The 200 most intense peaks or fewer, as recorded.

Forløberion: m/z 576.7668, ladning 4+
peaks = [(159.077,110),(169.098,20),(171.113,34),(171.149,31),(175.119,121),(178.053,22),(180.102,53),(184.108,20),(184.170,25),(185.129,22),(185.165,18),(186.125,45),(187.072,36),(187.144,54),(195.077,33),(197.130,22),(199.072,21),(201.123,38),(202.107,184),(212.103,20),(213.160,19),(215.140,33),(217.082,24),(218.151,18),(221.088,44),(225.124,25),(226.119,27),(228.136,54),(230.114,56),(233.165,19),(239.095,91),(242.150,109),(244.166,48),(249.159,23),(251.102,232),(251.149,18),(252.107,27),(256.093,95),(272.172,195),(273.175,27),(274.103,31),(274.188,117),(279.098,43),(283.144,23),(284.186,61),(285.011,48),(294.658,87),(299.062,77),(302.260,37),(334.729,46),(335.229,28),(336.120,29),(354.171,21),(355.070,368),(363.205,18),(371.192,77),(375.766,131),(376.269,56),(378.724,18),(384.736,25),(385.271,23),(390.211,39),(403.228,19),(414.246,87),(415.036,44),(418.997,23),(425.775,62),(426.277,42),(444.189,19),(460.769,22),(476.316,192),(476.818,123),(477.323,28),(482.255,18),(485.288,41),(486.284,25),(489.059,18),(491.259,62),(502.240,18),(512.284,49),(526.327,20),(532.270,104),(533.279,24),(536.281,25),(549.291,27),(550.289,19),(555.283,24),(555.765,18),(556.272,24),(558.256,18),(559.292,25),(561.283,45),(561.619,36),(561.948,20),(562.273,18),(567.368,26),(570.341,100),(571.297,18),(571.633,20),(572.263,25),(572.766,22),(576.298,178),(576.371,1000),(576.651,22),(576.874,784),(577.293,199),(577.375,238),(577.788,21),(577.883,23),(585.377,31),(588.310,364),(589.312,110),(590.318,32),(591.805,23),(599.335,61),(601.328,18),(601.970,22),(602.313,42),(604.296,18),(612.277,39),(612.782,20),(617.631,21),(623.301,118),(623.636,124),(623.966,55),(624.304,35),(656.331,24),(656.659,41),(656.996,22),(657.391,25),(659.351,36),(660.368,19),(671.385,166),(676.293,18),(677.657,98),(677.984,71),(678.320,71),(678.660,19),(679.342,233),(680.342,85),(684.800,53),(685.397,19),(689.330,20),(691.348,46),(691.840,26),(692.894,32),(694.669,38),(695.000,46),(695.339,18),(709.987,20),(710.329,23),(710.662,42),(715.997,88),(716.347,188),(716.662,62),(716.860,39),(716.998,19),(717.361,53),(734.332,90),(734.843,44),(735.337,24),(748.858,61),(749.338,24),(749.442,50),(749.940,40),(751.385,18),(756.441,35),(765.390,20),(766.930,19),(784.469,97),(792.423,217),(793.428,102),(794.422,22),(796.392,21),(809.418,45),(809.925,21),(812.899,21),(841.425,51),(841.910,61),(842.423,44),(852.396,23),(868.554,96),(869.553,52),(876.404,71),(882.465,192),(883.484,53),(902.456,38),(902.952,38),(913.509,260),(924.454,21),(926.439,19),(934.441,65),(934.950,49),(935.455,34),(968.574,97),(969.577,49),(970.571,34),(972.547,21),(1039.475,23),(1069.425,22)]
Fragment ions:
y1 +R 175.12
y2 +V 274.19
y3 +E 403.23
y4 +E 532.27
y5 +F 679.34
y6 +L 792.42
y7++ +K 460.77
y11++ 691.35
y12++ +D 748.86
y13++ +K 812.90
y14++ +G 841.43
y14+++ 561.28
y15+++ +E 604.30
y16++ +G 934.44
y16+++ 623.30
y17+++ +Y 677.66
y18+++ +D 716.00
b2 +GT 159.08
b3 +D 274.10
y12-CH4SO++ 716.86
y14-CH4SO++ 809.42
b3-H2O 256.09
precursor-H2O++++ 572.26
internal DYG 336.12
y14+++ iso1 561.62
y14+++ iso2 561.95
y16+++ iso1 623.64
y16+++ iso2 623.97
y16+++ iso3 624.30
y5 iso1 680.34
y12-CH4SO++ iso1 717.36
y6 iso1 793.43
y14-CH4SO++ iso1 809.93
y16++ iso1 934.95
y16++ iso2 935.46
Rank 1: GTDYGEGKDAEM[Oxidation]NKLFEEVR (99%)
Mods: oxidation on M12; Theoretical neutral mass: 2303.0376 Da; Intensity explained: 19%; Cleavages seen: 15 of 19; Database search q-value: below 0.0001; Taxon: Ectocarpus siliculosus; Precursor neutral mass: 2303.038 Da; Stretches of unproven order: G1-T2, A10-N13
Probably mixed in: GGLYGGPSYC[Carbamidomethyl]GAPTSQR (3+, m/z 576.60): b3 228.14, y3 390.21, y4 491.26, y5 588.31, y6 659.35, b8 689.33, b9 852.40, y8 876.40

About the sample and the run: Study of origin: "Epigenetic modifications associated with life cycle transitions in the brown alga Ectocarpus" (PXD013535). Organism: Ectocarpus siliculosus. Sample details: strain: Ec32; material: histones from isolated nuclei; extract: acid-extracted histones, SDS-PAGE gel band, protease digest. The proteins had been digested by trypsin. The fragmentation method was HCD, and the measurements were made on Q Exactive HF-X.